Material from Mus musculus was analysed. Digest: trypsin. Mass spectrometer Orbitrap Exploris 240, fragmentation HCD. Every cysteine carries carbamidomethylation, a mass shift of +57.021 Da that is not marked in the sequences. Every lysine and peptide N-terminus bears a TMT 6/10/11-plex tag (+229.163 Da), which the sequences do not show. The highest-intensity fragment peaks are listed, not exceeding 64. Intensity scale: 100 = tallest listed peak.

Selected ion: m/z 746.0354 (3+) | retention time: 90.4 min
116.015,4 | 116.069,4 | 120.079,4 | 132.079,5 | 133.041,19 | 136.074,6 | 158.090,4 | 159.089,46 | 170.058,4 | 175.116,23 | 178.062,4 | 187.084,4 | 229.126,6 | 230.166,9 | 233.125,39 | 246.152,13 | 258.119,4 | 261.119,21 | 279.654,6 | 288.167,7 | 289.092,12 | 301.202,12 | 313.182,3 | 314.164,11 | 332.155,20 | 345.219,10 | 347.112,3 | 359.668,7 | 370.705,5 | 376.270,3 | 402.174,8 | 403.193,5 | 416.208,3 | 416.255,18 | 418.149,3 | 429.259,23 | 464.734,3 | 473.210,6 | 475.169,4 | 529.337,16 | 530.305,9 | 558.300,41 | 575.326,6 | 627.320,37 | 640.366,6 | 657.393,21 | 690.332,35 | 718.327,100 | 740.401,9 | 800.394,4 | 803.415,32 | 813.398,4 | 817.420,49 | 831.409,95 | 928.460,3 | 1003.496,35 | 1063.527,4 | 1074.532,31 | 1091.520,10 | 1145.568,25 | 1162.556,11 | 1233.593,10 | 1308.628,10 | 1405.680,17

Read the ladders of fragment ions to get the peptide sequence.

A neutral mass of 2235.084 Da follows from the precursor at m/z 746.0354 with charge 3+.

y ladder, starting at 19.018 for water plus a proton, read from the C-terminus:
y1 175.116: +156.098 = R
y2 246.152: +71.036 = A
y3 345.219: +99.067 = V
y4 416.255: +71.036 = A
y5 529.337: +113.082 = L/I
y6 657.393: +128.056 = Q
y7 817.420: +160.027 = C(+57.02)
y8 1003.496: +186.076 = W
y9 1074.532: +71.036 = A
y10 1145.568: +71.036 = A
y11 1308.628: +163.060 = Y
y12 1405.680: +97.052 = P
From the final y ion to the whole peptide (MH+): 830.41 = a gap, not read here

b series, N-terminal residue first, counted from a proton (1.007):
b1 301.202: +300.195 = A with the terminal +229.16
b2 429.259: +128.057 = Q
b3 558.300: +129.041 = E
b4 718.327: +160.027 = C(+57.02)
b5 831.409: +113.082 = L/I
b6 928.460: +97.051 = P
b7 1091.520: +163.060 = Y
b8 1162.556: +71.036 = A
b9 1233.593: +71.037 = A

Result: AQECLPYAAWCQLAVAR, 2235.113 Da (calculated). Note that the steps do not separate L from I.

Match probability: 99%
Explained peaks: y1 175.116, y2 246.152, y3 345.219, y4 416.255, y5 529.337, y6 657.393, y7 817.420, y8 1003.496, y9 1074.532, y10 1145.568, y11 1308.628, y12 1405.680, b1 301.202, b2 429.259, b3 558.300, b4 718.327, b5 831.409, b6 928.460, b7 1091.520, b8 1162.556, b9 1233.593, y1-17 158.090, y2-17 229.126, y6-17 640.366, y7-17 800.394, b5-18 813.398, a3 530.305, a4 690.332, a5 803.415, a7 1063.527, PY-28 internal 233.125, AW internal 258.119, PY internal 261.119, CQ internal 289.092, QLA internal 313.182, PYA internal 332.155, WC internal 347.112, CQL internal 402.174, PYAA internal 403.193, AWC internal 418.149, CQLA internal 473.210, WCQ internal 475.169, imm(C(cam)) 133.041, imm(Y) 136.074, imm(W) 159.089, tag ion 230.166